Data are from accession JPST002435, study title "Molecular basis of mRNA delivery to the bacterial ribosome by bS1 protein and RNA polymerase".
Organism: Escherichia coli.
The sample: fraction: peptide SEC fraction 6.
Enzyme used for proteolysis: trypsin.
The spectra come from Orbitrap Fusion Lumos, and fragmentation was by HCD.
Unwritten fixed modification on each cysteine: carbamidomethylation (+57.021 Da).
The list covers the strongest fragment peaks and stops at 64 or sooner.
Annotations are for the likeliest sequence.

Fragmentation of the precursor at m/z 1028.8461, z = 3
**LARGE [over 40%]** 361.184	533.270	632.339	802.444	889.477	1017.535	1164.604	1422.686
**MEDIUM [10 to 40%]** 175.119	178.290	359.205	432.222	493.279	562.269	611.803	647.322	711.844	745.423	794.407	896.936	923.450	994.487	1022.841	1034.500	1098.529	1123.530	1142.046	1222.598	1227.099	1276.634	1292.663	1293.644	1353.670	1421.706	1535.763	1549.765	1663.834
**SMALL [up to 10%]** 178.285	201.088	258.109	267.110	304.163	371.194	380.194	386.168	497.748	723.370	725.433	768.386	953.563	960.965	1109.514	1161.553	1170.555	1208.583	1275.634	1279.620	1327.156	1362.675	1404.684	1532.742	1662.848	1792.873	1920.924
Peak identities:
| m/z | ion |
|---|---|
| 175.119 | y1 |
| 201.088 | internal AE |
| 258.109 | internal QE |
| 267.110 | b2 |
| 304.163 | y2 |
| 361.184 | y3 |
| 371.194 | internal EIQ |
| 380.194 | b3 |
| 386.168 | internal QEQ |
| 432.222 | y4 |
| 493.279 | b4 |
| 497.748 | b9(2+) |
| 533.270 | y5 |
| 562.269 | b10(2+) |
| 611.803 | b11(2+) |
| 632.339 | y6 |
| 647.322 | b12(2+) |
| 711.844 | b13(2+) |
| 723.370 | b6 |
| 745.423 | y7 |
| 768.386 | b14(2+) |
| 794.407 | b7 |
| 802.444 | y8 |
| 889.477 | y9 |
| 896.936 | b16(2+) |
| 923.450 | b8 |
| 960.965 | b17(2+) |
| 994.487 | b9 |
| 1017.535 | y10 |
| 1022.841 | parent-18(3+) |
| 1034.500 | b18(2+) |
| 1098.529 | b19(2+) |
| 1123.530 | b10 |
| 1142.046 | b20(2+) |
| 1161.553 | b21-18(2+) |
| 1164.604 | y11 |
| 1170.555 | b21(2+) |
| 1222.598 | b11 |
| 1227.099 | b22(2+) |
| 1275.634 | b12-18 |
| 1276.634 | b23(2+) |
| 1292.663 | y12 |
| 1293.644 | b12 |
| 1327.156 | b24(2+) |
| 1353.670 | b25-18(2+) |
| 1362.675 | b25(2+) |
| 1421.706 | y13 |
| 1422.686 | b13 |
| 1532.742 | y14-17 |
| 1535.763 | b14 |
| 1549.765 | y14 |
| 1662.848 | y15 |
| 1663.834 | b15 |
| 1792.873 | b16 |
| 1920.924 | b17 |
Matches:
* HEIISE[Methyl]AEAEVAEIQEQFQSGLVTAGER (high)
Mods: methylation on E6
Calculated monoisotopic mass: 3083.5047 Da
Error: +3.8 ppm
Explained intensity: 94%
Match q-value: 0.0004
Protein: DNA-directed RNA polymerase subunit beta' (rpoC, P0A8T8)
Location: 651-678
Organism: Escherichia coli